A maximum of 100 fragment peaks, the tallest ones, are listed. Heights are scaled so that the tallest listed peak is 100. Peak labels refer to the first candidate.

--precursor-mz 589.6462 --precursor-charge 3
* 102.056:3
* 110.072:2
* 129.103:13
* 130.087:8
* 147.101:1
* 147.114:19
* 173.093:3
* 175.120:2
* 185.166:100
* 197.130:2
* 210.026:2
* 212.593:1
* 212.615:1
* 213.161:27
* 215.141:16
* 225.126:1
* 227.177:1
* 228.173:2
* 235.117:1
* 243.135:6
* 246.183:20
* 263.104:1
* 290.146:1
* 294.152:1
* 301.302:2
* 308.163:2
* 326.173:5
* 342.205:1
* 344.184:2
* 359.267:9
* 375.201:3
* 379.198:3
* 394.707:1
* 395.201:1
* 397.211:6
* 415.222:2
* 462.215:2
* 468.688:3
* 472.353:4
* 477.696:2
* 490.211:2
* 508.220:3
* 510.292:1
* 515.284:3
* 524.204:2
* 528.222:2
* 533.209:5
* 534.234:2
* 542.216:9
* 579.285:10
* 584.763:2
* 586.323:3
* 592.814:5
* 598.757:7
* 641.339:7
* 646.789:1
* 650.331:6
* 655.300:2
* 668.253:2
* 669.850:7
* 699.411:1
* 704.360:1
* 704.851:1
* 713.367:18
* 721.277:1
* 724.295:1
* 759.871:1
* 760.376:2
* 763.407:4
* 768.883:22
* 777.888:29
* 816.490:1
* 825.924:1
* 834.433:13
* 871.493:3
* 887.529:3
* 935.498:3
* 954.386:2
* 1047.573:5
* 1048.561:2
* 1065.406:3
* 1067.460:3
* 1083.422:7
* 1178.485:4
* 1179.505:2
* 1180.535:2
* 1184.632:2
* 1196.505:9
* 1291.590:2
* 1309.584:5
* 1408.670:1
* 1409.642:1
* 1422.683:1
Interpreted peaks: 147.114: y1 | 246.183: y2 | 359.267: y3 | 472.353: y4 | 816.490: y7 | 887.529: y8 | 592.814: y10++ | 641.339: y11++ | 669.850: y12++ | 713.367: y13++ | 777.888: y14++ | 834.433: y15++ | 213.161: b2 | 342.205: b3 | 1408.670: b13 | 129.103: y1-H2O | 130.087: y1-NH3 | 228.173: y2-H2O | 704.360: y13-H2O++ | 704.851: y13-NH3++ | 768.883: y14-H2O++ | 825.924: y15-NH3++ | 185.166: a2 | 227.177: int II | 102.056: immonium E | 110.072: immonium H
Candidates, best first:
1. VIESGPHC[Carbamidomethyl]ANTEIIVK [very high, 99%]
Calculated mass: 1765.9033 Da
Precursor mass error: +7.6 ppm
Backbone bonds with an ion: 12 of 15
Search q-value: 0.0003
Protein match: Interleukin-8 (CXCL8, P10145)
Order not shown by the fragments: H7-C8, N10-E12
Further peaks fit a co-eluting peptide: EITALAPSTM[Oxidation]K/2 at m/z 589.31, with 243.135: b2 | 294.152: y2 | 344.184: b3 | 395.201: y3 | 415.222: b4 | 579.285: y5 | 763.407: y7 | 935.498: y9

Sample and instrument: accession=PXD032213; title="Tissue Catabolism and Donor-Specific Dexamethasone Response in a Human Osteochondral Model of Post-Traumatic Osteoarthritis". The specimen is from Homo sapiens. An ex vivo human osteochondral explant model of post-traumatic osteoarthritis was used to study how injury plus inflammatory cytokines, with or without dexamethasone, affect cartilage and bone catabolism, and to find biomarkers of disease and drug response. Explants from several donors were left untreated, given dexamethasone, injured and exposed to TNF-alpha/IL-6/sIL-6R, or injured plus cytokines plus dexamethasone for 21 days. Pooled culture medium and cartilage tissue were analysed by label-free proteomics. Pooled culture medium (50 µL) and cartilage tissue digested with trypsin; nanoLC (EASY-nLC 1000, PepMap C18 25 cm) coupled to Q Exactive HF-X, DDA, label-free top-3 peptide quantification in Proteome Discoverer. The digestion used trypsin. Spectra were acquired by HCD fragmentation; the instrument was Q Exactive HF-X.